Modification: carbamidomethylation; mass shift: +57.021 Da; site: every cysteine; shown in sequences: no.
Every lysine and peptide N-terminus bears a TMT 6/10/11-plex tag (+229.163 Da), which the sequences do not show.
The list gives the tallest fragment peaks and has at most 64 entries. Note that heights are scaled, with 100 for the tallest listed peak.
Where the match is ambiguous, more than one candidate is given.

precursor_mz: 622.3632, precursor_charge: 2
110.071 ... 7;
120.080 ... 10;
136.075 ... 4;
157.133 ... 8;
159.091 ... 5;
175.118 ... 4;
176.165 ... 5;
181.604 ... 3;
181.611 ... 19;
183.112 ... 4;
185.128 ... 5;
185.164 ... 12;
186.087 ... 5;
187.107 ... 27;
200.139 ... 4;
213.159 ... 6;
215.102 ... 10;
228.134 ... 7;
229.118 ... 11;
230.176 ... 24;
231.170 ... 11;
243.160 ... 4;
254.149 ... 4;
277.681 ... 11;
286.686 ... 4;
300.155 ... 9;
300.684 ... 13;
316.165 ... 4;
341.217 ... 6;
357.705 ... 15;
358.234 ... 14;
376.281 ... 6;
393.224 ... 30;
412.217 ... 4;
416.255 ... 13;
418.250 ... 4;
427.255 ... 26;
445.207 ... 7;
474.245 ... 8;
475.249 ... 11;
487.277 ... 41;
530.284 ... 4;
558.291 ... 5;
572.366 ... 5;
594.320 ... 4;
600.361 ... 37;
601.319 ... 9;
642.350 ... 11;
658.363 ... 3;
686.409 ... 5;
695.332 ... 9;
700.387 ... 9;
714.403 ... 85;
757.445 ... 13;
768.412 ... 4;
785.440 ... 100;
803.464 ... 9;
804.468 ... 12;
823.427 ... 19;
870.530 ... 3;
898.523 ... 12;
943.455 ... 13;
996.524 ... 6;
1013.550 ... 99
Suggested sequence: QELNAIDVL (prob. 99%)
Formula: C52[13C]4H95N12[15N]O18
Precursor error: +7.7 ppm
Intensity explained: 59%
Protein match: Fructose-bisphosphate aldolase class 2 (fbaA, P0AB72)
Precursor neutral mass: 1242.712 Da
Specificity: one end was not made by the enzyme
Peak labels:
110.071 ... 7 unknown;
120.080 ... 10 unknown;
136.075 ... 4 unknown;
157.133 ... 8 int AI-CO;
159.091 ... 5 unknown;
175.118 ... 4 unknown;
176.165 ... 5 unknown;
181.604 ... 3 unknown;
181.611 ... 19 unknown;
183.112 ... 4 unknown;
185.128 ... 5 int AI;
185.164 ... 12 unknown;
186.087 ... 5 int NA;
187.107 ... 27 int DV-CO;
200.139 ... 4 int LN-CO;
213.159 ... 6 y2-H2O;
215.102 ... 10 int DV;
228.134 ... 7 int LN;
229.118 ... 11 int ID;
230.176 ... 24 unknown;
231.170 ... 11 y2;
243.160 ... 4 unknown;
254.149 ... 4 unknown;
277.681 ... 11 unknown;
286.686 ... 4 unknown;
300.155 ... 9 int AID;
300.684 ... 13 unknown;
316.165 ... 4 unknown;
341.217 ... 6 unknown;
357.705 ... 15 unknown;
358.234 ... 14 b1;
376.281 ... 6 unknown;
393.224 ... 30 unknown;
412.217 ... 4 unknown;
416.255 ... 13 unknown;
418.250 ... 4 unknown;
427.255 ... 26 unknown;
445.207 ... 7 unknown;
474.245 ... 8 unknown;
475.249 ... 11 unknown;
487.277 ... 41 b2;
530.284 ... 4 unknown;
558.291 ... 5 unknown;
572.366 ... 5 a3;
594.320 ... 4 unknown;
600.361 ... 37 b3;
601.319 ... 9 unknown;
642.350 ... 11 unknown;
658.363 ... 3 unknown;
686.409 ... 5 a4;
695.332 ... 9 unknown;
700.387 ... 9 unknown;
714.403 ... 85 b4;
757.445 ... 13 y7;
768.412 ... 4 b5-NH3;
785.440 ... 100 b5;
803.464 ... 9 unknown;
804.468 ... 12 unknown;
823.427 ... 19 unknown;
870.530 ... 3 a6;
898.523 ... 12 b6;
943.455 ... 13 unknown;
996.524 ... 6 b7-NH3;
1013.550 ... 99 b7

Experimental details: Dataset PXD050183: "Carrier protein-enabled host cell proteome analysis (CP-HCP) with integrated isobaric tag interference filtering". Organism of origin: Escherichia coli. Sample details: strain: DH5-alpha; material: cell lysate digest; medium: LB broth. The enzyme used for digestion was trypsin. Spectra from Orbitrap Fusion, fragmentation method HCD.